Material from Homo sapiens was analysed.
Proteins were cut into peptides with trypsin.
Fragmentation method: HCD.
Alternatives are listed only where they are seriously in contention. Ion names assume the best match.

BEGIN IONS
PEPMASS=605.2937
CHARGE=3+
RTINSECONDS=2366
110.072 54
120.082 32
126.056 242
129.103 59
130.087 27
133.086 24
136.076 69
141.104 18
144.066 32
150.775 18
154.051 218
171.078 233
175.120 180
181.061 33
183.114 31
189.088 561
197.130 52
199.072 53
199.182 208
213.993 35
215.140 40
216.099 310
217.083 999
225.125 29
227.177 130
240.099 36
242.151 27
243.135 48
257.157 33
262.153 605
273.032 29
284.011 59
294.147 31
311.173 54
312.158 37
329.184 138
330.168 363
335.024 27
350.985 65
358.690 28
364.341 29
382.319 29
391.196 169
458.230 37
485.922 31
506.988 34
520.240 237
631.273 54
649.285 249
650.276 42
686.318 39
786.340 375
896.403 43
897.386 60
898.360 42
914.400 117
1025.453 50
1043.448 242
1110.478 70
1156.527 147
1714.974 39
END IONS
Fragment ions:
175.120	y1
262.153	y2
391.196	y3
520.240	y4
649.285	y5
786.340	y6
914.400	y7
1043.448	y8
1156.527	y9
686.318	y11 2+
217.083	b2
330.168	b3
631.273	y5-H2O
896.403	y7-H2O
897.386	y7-NH3
199.072	b2-H2O
312.158	b3-H2O
189.088	a2
199.182	int(LL-CO)
215.140	int(EL-CO)
216.099	int(SQ)
225.125	int(EL-H2O)
227.177	int(LL)
242.151	int(QL)
243.135	int(EL)
311.173	int(LSQ-H2O)
329.184	int(LSQ)
458.230	int(SQLQ(deam))
110.072	imm. H
Candidate: SELLSQLQ(deam)QHEEESR
Probability correct: 0.95
Calculated mass: 1812.8490 Da; Precursor error: +5.7 ppm; Explained intensity: 76%; Protein's organism: Homo sapiens; Stretches of unproven order: S1-E2, S5-Q6